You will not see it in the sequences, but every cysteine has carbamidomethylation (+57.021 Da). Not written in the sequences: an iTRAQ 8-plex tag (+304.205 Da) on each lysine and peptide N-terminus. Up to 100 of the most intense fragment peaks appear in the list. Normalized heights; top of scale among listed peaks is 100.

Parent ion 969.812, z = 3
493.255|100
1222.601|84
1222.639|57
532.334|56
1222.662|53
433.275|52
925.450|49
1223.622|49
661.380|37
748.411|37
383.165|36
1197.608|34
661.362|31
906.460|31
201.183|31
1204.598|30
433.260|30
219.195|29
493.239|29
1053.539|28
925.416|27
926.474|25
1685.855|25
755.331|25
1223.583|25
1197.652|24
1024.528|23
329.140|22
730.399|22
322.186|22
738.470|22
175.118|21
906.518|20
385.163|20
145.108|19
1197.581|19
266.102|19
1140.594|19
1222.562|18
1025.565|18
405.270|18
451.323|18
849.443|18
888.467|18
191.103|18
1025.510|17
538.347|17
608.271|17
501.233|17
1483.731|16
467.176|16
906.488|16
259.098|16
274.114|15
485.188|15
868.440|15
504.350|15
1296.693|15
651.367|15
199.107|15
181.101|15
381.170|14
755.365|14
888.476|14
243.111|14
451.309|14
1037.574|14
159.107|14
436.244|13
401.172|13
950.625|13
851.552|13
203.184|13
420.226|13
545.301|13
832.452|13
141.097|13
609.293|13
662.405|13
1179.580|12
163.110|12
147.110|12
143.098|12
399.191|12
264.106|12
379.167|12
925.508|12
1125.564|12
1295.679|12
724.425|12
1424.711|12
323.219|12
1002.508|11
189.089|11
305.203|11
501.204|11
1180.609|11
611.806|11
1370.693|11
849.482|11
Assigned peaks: {"175.118": "y_1", "322.186": "y_2", "436.244": "y_3", "493.255": "y_4", "608.271": "y_5", "755.331": "y_6", "868.440": "y_7", "925.450": "y_8", "1024.528": "y_9", "1125.564": "y_10", "1222.639": "y_11", "611.806": "y_11^2", "1483.731": "y_13", "433.275": "b_1", "532.334": "b_2", "661.380": "b_3", "748.411": "b_4", "849.443": "b_5", "906.488": "b_6", "1053.539": "b_7", "1140.594": "b_8", "1197.608": "b_9", "1296.693": "b_10", "1424.711": "b_11", "1685.855": "b_13", "1204.598": "y_11-H2O", "730.399": "b_4-H2O", "832.452": "b_5-NH3", "888.476": "b_6-H2O", "1179.580": "b_9-H2O", "1180.609": "b_9-NH3", "405.270": "a_1", "504.350": "a_2", "1025.565": "a_7", "189.089": "internal-ST", "199.107": "internal-PT", "243.111": "internal-QN", "399.191": "internal-GVQN", "1223.622": "y_11 iso1"}
Possible peptides: {"QVESTGFSGVQNFPTVGLFDGNFR": "almost certain"}
Chemical formula: C124[13C]7H195N34[15N]O40; Theoretical neutral mass: 2906.4506 Da; Matched intensity: 46%; Bonds covered: 22 of 23; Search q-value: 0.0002; Residues the ladder does not order: N12-F13

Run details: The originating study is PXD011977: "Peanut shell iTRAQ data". Derived from Arachis hypogaea. Conditions of this sample: run type: fraction series; material: shell; extract: high-pH reversed-phase peptide fraction; itraq channels: mixed treatment conditions. Proteins were proteolysed with trypsin. Mass spectrometer: TripleTOF 5600.